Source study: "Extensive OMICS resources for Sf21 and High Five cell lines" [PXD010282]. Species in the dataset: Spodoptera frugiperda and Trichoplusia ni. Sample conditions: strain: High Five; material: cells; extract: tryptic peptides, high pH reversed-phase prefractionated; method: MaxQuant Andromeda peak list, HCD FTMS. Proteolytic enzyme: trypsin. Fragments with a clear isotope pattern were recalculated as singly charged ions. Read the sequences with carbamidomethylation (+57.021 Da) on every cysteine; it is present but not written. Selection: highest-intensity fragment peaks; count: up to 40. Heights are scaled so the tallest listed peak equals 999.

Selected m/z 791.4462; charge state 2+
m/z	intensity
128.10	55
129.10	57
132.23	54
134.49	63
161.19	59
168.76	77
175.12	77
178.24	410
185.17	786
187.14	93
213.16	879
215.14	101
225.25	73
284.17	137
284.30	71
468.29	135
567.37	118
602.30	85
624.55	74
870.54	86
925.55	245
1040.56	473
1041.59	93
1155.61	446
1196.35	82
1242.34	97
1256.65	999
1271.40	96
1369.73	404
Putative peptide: IVITDDGSTIVALHK
Confidence in the match: 0.99
Matched intensity: 76%
Bonds covered: 8 of 14
Source protein: Large ribosomal subunit protein mL42 (SFRICE_009326, A0A2H1X136)
Residues the ladder does not order: I1-V2, G7-I10, A12-L13, H14-K15
Ions assigned: 129.10 y(1)-H2O+; 185.17 a(2)+; 187.14 internal IT-CO; 213.16 b(2)+; 215.14 internal IT; 284.17 y(2)+; 468.29 y(4)+; 567.37 y(5)+; 925.55 y(9)+; 1040.56 y(10)+; 1155.61 y(11)+; 1256.65 y(12)+; 1369.73 y(13)+